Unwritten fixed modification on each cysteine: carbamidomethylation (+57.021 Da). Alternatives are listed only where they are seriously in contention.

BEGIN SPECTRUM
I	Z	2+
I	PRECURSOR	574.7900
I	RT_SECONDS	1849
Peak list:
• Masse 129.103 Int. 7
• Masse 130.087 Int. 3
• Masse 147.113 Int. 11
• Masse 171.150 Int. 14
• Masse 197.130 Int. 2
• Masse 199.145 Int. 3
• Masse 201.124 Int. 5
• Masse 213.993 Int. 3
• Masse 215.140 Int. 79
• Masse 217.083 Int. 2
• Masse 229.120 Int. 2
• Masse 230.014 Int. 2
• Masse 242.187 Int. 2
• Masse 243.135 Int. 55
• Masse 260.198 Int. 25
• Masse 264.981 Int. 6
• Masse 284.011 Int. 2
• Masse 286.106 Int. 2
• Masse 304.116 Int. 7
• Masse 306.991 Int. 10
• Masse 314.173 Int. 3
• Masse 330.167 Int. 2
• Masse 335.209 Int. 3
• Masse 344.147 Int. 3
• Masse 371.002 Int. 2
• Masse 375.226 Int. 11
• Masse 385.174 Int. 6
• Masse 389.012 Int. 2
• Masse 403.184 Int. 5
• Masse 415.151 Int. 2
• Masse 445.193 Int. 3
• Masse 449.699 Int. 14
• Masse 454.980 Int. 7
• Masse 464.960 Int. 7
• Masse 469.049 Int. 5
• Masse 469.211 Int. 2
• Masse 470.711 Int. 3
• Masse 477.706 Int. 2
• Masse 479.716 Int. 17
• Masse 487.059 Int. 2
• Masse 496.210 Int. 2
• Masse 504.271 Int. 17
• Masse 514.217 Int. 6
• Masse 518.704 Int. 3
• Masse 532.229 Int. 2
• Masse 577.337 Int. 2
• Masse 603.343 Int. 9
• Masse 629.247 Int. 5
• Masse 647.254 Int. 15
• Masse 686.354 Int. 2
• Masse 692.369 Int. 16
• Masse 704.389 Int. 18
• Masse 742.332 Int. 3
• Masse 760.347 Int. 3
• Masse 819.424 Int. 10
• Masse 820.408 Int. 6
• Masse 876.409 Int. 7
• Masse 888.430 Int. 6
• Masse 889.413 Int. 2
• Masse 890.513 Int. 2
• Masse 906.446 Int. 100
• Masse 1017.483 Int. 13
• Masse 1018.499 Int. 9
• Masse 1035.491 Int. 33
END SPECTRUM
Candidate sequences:
#1 IESN(+0.98)TVEDIK, high, 99%
Modified residues: deamidation on N4; Molecular formula: C48H81N11O21; Explained intensity: 68%; Cleavages seen: 9 of 9; Protein match: Centrosomal protein of 162 kDa (CEP162, Q5TB80); Species: Homo sapiens; Precursor neutral mass: 1147.565 Da; Residues the ladder does not order: none
Assignments: y8 at 906.45; a2 at 215.14; b2 at 243.14; y9 at 1035.49; y2 at 260.20; y6 at 704.39; y4 at 504.27; y9-H2O at 1017.48; y3 at 375.23; y1 at 147.11; y7 at 819.42; y5 at 603.34; SN(+0.98)T internal at 304.12; y1-H2O at 129.10; y8-H2O at 888.43; TV internal at 201.12; SN(+0.98)TV internal at 403.18; b4 at 445.19; VED internal at 344.15; y1-NH3 at 130.09; y8-NH3 at 889.41; SN(+0.98)T-H2O internal at 286.11; ES internal at 217.08; y2-H2O at 242.19; b3 at 330.17; VE internal at 229.12

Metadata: Sample species: Homo sapiens. The digest was prepared with trypsin. Ion dissociation was performed by HCD.